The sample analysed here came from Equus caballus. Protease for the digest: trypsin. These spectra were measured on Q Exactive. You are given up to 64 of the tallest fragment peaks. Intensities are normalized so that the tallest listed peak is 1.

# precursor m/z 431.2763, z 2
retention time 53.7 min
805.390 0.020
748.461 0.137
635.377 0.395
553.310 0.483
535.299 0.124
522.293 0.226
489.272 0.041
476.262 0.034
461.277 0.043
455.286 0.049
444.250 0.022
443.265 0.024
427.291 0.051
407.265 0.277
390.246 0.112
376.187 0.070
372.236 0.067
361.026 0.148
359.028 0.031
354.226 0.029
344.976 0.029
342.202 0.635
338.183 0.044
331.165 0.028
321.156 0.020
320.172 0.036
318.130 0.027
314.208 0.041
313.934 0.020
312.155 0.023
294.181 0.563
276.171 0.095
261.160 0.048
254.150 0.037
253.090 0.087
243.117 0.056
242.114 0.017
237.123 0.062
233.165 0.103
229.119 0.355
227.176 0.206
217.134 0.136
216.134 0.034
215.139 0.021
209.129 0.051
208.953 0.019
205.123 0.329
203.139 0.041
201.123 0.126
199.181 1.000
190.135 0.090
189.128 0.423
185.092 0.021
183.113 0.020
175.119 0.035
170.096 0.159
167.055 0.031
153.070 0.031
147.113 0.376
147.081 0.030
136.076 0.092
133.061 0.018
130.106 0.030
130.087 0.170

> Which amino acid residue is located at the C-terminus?
Residue: lysine (K).

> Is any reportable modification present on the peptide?
No modifications to list.

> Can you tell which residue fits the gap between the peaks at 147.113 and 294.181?
The interval measures 147.068 and matches phenylalanine (F), residue mass 147.068.

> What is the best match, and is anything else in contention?
IIIDLFK, confident, 99%

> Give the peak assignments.
130.087,y1-NH3
147.113,y1
199.181,a2
201.123,int(ID-CO)
227.176,b2
229.119,int(ID)
233.165,int(LF-CO)
261.160,int(LF)
276.171,y2-H2O
294.181,y2
342.202,int(IID)
376.187,int(DLF)
407.265,y3
427.291,a4
455.286,b4
489.272,int(IDLF)
522.293,y4
635.377,y5
748.461,y6